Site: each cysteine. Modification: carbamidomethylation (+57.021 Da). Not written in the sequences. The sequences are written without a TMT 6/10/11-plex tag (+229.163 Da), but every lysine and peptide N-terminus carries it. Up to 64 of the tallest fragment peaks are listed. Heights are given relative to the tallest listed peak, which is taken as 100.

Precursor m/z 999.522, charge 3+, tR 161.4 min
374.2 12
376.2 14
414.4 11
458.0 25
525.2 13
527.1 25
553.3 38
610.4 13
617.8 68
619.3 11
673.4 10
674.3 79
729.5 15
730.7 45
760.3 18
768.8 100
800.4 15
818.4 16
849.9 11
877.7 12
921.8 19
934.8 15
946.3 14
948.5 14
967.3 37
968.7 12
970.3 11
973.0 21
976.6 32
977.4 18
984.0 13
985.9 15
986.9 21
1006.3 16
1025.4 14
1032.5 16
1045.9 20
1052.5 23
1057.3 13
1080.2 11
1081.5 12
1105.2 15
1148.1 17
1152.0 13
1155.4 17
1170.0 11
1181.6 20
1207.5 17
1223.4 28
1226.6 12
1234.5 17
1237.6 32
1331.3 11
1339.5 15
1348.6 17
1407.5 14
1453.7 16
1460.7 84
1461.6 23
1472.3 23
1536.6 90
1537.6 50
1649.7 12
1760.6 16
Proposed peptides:
* QQNFCVVELLPSDPEYNTVASK | 90%
Mods: only the fixed ones; Elemental formula: C127[13C]8H212N30[15N]2O42S; Backbone bonds with an ion: 8 of 21
Annotation: y12^2 = 768.8, y12 = 1536.6, b10 = 1460.7, b9^2 = 674.3, b8^2 = 617.8, y12 13C = 1537.6, b7^2 = 553.3, y9 = 1237.6, b10 13C = 1461.6, y17^2 = 1045.9, b8 = 1234.5, b6 = 1006.3, y15^2 = 946.3, y1 = 376.2, y13 = 1649.7, y9^2 = 619.3

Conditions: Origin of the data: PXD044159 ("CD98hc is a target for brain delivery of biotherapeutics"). Derived from Homo sapiens. The protease used was trypsin. Acquired on Orbitrap Fusion with CID. Fragment masses are of low resolution, good to about 0.5 m/z.